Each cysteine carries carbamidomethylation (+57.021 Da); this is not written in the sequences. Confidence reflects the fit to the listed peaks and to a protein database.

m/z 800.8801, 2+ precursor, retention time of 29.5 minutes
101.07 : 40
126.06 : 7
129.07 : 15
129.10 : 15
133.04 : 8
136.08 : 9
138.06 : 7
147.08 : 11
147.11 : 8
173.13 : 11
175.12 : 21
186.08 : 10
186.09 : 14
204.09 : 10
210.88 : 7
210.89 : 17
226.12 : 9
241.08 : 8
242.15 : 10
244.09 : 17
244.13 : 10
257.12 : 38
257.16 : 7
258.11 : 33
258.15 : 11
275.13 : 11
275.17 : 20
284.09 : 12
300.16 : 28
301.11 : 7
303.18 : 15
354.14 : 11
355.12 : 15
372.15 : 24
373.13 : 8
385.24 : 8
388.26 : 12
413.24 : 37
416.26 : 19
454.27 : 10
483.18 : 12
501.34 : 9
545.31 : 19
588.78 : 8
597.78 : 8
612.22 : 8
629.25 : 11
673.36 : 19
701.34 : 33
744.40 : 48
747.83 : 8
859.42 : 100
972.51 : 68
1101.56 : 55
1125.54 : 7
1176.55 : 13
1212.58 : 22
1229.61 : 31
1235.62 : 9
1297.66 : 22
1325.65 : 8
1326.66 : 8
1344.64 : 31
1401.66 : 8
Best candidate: AGQDQEIDAQELQR
Probability correct: 0.99
Competing matches: none in contention
Mods: none | Mass error: -2.0 ppm | Matched intensity: 64% | Bonds covered: 12 of 13 | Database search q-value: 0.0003 | Source protein: Sorcin-like isoform X1 (LOC116305206, A0A6P8IVC6) | Position in protein: 35-48 | Observed mass: 1599.746 Da | Specificity: one end was not made by the enzyme | Order not fixed by the main ion series: A1-G2
Assigned peaks: 101.07 a_2; 129.07 b_2; 175.12 y_1; 186.09 internal-GQ; 242.15 internal-LQ; 244.09 internal-QD; 257.12 b_3; 258.11 internal-QE; 300.16 internal-IDA; 301.11 internal-GQD; 303.18 y_2; 354.14 b_4-H2O; 355.12 b_4-NH3; 372.15 b_4; 373.13 internal-DQE; 416.26 y_3; 483.18 b_5-NH3; 545.31 y_4; 612.22 b_6-NH3; 629.25 b_6; 673.36 y_5; 744.40 y_6; 859.42 y_7; 972.51 y_8; 1101.56 y_9; 1212.58 y_10-NH3; 1229.61 y_10; 1344.64 y_11

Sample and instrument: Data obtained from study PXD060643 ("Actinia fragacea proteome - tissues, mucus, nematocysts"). The sample was prepared from Actinia fragacea. Conditions of this sample: extract: SDT buffer protein extract, trypsin digest. The enzyme used for digestion was trypsin. How were the spectra acquired? On Q Exactive HF, using HCD.